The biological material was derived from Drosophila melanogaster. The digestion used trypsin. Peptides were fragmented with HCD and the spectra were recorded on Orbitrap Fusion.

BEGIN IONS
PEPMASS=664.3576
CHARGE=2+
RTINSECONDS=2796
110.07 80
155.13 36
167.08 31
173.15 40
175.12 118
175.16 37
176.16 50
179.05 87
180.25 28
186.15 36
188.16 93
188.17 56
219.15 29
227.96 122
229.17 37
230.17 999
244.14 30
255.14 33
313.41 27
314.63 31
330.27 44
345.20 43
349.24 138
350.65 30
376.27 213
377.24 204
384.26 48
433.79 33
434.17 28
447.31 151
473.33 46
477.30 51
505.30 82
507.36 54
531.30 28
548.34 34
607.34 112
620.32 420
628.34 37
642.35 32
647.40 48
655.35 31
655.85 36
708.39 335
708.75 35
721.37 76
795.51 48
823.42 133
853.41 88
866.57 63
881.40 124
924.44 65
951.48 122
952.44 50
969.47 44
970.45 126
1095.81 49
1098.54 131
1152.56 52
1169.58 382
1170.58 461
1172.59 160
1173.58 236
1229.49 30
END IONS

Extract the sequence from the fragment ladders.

Taking the precursor at m/z 664.3576 with its charge of 2+, we get a neutral mass of 1326.701 Da.

y ladder (C-terminus first), start = water + proton (19.018):
y1 376.27: +357.25 = K(+229.16)
y2 447.31: +71.04 = A
y3 607.34: +160.03 = C(+57.02)
y4 708.39: +101.05 = T
y5 823.42: +115.03 = D
y6 951.48: +128.06 = Q
Taking the last y ion from MH+ leaves 376.23 = F with the terminal +229.16

b series, read from the N-terminus, beginning at a proton (1.007):
b1 377.24: +376.23 = F with the terminal +229.16
b2 505.30: +128.06 = Q
b3 620.32: +115.02 = D
b4 721.37: +101.05 = T
b5 881.40: +160.03 = C(+57.02)
b6 952.44: +71.04 = A
Remaining mass between the last b ion and MH+ - H2O: 357.26 = K(+229.16)

Peptide: [+229.1629]-FQDTC[+57.0215]AK[+229.1629] | calculated mass: 1326.701 Da.

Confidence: 99%
Fragment ions: 376.27 -> y1+, 447.31 -> y2+, 607.34 -> y3+, 708.39 -> y4+, 823.42 -> y5+, 951.48 -> y6+, 377.24 -> b1+, 505.30 -> b2+, 620.32 -> b3+, 721.37 -> b4+, 881.40 -> b5+, 952.44 -> b6+, 349.24 -> a1+, 477.30 -> a2+, 853.41 -> a5+, 924.44 -> a6+, 655.35 -> precursor-H2O++, 655.85 -> precursor-NH3++, 230.17 -> whole tag